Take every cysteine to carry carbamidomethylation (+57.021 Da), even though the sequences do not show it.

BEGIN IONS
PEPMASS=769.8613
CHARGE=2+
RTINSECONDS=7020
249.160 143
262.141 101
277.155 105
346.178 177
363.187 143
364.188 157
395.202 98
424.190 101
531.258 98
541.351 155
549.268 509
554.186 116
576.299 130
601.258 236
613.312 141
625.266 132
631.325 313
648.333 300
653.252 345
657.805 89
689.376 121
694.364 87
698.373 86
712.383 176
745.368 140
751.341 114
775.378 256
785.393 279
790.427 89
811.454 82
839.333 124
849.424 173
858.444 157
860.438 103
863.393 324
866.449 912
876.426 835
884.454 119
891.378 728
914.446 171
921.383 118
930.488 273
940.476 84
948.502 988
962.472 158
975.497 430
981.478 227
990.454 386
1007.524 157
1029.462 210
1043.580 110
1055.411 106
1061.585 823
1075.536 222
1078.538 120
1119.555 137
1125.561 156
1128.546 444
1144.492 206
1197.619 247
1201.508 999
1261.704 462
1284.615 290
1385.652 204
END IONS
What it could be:
- (pyro)-QLIGDDEHVWTDK (high)
Molecular formula: C68H99N17O24 | Calculated monoisotopic mass: 1537.7049 Da | Bond coverage: 10 of 12 | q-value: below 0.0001
Annotation:
1201.508,y10
891.378,b8
549.268,y4
990.454,b9
863.393,a8
648.333,y5
785.393,y6
601.258,y10++
1029.462,y8
1144.492,y9
914.446,y7
363.187,y3
262.141,y2
531.258,y4-H2O
657.805,y11++
Another precursor seems to contribute: LYSILGTTLKDEGK (2+, m/z 769.43): b2 277.155, b3 364.188, y5 576.299, y7 790.427, y9 948.502, y10 1061.585, y12 1261.704

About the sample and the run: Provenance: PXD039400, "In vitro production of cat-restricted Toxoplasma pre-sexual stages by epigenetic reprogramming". Species in the dataset: Homo sapiens and Toxoplasma gondii RH. Sample details: strain: RH AP2XII-1 mAID / AP2XI-2 mAID; material: infected human foreskin fibroblast cells; genotype: AP2XII-1 and AP2XI-2 conditional double knockdown (auxin-inducible degron); treatment: indole-3-acetic acid (AP2 depletion); time: 48 h; medium: DMEM with 10% fetal bovine serum. The digestion used trypsin. Data acquired on Q Exactive HF.